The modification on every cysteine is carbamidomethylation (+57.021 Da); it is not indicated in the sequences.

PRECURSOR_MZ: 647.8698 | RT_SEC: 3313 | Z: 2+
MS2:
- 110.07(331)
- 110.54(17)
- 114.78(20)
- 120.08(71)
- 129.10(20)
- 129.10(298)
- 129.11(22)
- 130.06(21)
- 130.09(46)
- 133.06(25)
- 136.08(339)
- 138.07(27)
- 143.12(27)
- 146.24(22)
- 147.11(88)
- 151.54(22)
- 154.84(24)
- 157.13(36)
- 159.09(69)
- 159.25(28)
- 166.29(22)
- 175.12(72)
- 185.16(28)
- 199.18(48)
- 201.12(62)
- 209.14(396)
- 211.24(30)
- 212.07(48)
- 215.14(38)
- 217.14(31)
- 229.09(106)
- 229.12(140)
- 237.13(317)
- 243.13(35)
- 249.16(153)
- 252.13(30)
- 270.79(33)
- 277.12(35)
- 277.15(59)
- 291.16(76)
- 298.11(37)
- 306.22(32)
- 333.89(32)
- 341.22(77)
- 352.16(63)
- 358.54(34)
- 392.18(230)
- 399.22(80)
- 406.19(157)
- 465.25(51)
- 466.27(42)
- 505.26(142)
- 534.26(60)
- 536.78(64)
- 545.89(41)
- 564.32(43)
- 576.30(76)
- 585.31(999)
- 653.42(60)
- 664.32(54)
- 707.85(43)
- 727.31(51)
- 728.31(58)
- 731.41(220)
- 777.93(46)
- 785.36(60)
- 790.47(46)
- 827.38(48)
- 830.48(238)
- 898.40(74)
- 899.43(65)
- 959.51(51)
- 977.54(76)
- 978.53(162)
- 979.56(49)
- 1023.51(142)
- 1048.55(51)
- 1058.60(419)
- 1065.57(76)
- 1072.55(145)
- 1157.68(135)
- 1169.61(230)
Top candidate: HVDLVLLVDGSK
Estimated confidence: secure
PTMs: none
Calculated mass: 1293.7293 Da
Precursor error: -3.2 ppm
Matched intensity: 31%
Bonds covered: 8 of 11
From protein: Matrilin-4 (MATN4, O95460)
Organism: Homo sapiens
Order taken from the database: L4-V5, G10-S11
Fragment ions:
imm. H 110.07
y1-H2O 129.10
y1-NH3 130.09
y1 147.11
a2 209.14
b2 237.13
y3 291.16
b3 352.16
y4 406.19
y5 505.26
b5 564.32
y10 1058.60
y11 1157.68

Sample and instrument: The sample was taken from Homo sapiens. For these spectra the fragmentation method was HCD.